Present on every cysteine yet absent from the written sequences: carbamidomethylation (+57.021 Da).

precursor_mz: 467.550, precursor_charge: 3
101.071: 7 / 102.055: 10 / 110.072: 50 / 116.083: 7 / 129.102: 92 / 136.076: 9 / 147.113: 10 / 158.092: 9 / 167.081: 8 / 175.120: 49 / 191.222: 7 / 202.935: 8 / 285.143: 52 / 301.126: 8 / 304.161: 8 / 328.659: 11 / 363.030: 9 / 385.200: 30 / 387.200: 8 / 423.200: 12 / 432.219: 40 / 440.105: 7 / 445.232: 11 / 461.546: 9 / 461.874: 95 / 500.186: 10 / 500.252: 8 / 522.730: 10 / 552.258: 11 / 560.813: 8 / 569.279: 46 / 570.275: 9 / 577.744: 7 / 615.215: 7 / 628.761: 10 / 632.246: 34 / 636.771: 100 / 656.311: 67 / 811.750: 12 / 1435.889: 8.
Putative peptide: KGGNCDLSHQER (0.99)
PTMs: only the fixed ones; Cleavages seen: 8 of 11; From protein: Kinetochore-associated protein DSN1 homolog (DSN1, Q9H410); Protein positions: 61-72; Protein's organism: Homo sapiens; Order not shown by the fragments: G2-N4, C5-D6
Peak annotations: y1 at 175.120, y2 at 304.161, y3 at 432.219, y4 at 569.279, y4^2+ at 285.143, y5 at 656.311, y5^2+ at 328.659, y6^2+ at 385.200, y8^2+ at 522.730, y11^2+ at 636.771, b6 at 632.246, y1-NH3 at 158.092, y4-NH3 at 552.258, b6-NH3 at 615.215, p-H2O^3+ at 461.546, p-NH3^3+ at 461.874, imm(Q) at 101.071, imm(E) at 102.055, imm(H) at 110.072

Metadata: The sample under study is from Homo sapiens. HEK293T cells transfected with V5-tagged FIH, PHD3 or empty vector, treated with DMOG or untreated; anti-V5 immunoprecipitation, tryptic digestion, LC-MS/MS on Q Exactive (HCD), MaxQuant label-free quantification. Conditions of this sample: strain: HEK293T; medium: DMEM with 10% fetal calf serum and 2 mM glutamine; method: Q Exactive, HCD, label-free. Digestion enzyme: trypsin. Precursors were fragmented using HCD.